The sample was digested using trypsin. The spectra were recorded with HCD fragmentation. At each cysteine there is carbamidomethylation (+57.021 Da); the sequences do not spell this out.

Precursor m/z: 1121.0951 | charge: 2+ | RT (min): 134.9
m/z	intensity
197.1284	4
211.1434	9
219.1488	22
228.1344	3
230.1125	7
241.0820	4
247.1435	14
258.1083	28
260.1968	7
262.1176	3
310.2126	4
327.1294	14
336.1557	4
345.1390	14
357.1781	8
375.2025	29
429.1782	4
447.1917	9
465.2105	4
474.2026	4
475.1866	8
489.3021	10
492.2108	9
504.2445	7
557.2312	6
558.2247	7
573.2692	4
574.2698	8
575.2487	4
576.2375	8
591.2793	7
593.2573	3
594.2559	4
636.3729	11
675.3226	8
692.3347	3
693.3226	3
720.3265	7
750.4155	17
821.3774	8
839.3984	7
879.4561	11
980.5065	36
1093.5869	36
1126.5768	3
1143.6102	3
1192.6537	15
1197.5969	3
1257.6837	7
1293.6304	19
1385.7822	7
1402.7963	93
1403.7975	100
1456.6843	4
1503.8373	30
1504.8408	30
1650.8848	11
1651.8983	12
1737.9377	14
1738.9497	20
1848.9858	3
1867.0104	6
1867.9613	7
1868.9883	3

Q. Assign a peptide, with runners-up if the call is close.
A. FVQESFTPLVITENFTQLK
Chance of being right: 99%

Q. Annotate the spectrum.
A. y2 (260.1968) | y4 (489.3021) | y5 (636.3729) | y6 (750.4155) | y7 (879.4561) | y8 (980.5065) | y9 (1093.5869) | y10 (1192.6537) | y12 (1402.7963) | y13 (1503.8373) | y15 (1737.9377) | b2 (247.1435) | b3 (375.2025) | b4 (504.2445) | b5 (591.2793) | b7 (839.3984) | y12-NH3 (1385.7822) | y16-H2O (1848.9858) | b5-H2O (573.2692) | b6-H2O (720.3265) | b7-H2O (821.3774) | a2 (219.1488) | PL internal (211.1434) | VQ internal (228.1344) | TQ internal (230.1125) | QE internal (258.1083) | NF internal (262.1176) | PLV internal (310.2126) | QES-H2O internal (327.1294) | SFT internal (336.1557) | QES internal (345.1390) | VQE internal (357.1781) | QESF internal (492.2108) | y12 iso1 (1403.7975) | y13 iso1 (1504.8408) | y15 iso1 (1738.9497)

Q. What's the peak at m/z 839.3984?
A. m/z 839.3984 = b7; the first 7 residues (FVQESFT), charge 1+.

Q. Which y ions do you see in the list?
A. y2, y4, y5, y6, y7, y8, y9, y10, y12, y13 and y15.

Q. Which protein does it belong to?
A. Adenylate cyclase (B9G79_17840, A0A1Z3NCW3, Bdellovibrio bacteriovorus), residues 52 to 70.